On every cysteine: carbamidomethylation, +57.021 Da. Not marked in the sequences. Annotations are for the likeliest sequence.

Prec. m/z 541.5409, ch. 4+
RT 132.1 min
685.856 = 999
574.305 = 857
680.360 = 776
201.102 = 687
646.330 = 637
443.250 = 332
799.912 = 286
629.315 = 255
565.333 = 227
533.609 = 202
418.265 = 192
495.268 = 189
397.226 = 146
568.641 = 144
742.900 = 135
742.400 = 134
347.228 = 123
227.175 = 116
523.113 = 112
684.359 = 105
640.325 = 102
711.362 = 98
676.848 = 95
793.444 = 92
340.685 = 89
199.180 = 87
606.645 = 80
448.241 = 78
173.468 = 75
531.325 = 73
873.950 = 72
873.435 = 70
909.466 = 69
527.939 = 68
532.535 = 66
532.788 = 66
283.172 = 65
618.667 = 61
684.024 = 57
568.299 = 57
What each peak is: 199.180 (a2); 227.175 (b2); 283.172 (y5²⁺); 340.685 (y6²⁺); 347.228 (y3); 397.226 (y7²⁺); 418.265 (y4); 443.250 (b4); 495.268 (b13³⁺); 533.609 (b14³⁺); 565.333 (y5); 574.305 (y15³⁺); 629.315 (b11²⁺); 646.330 (y17³⁺); 676.848 (b12-H2O²⁺); 680.360 (y6); 684.024 (y18³⁺); 684.359 (y18³⁺+i); 685.856 (b12²⁺); 742.400 (b13²⁺); 742.900 (b13²⁺+i); 793.444 (y7); 799.912 (b14²⁺); 909.466 (y16-H2O²⁺)
Possible identities:
#1 LLTDYRGHTAEILDFALSK | 99%
PTMs: none | Chemical formula: C98H155N25O30 | Monoisotopic mass: 2162.1372 Da | Precursor mass error: -1.2 ppm | Intensity explained: 77% | Bonds covered: 9 of 18 | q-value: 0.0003 | Protein's organism: Mus musculus

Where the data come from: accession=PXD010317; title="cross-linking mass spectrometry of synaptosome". Sample from Mus musculus. Cross-linking mass spectrometry with the MS-cleavable cross-linker DSSO was used to map protein-protein interactions and complex architecture in synaptosome and microsome fractions from mouse hippocampus and cerebellum. Each preparation was fractionated by strong cation exchange and the later, higher-charged fractions were analysed by LC-MS. Sample details: run type: fraction series; strain: C57BL/6; material: hippocampus; extract: synaptosome fraction; treatment: DSSO cross-linking; fraction: SCX fraction 18. Digest: trypsin. Fragmentation by CID; spectra measured on LTQ Orbitrap Elite.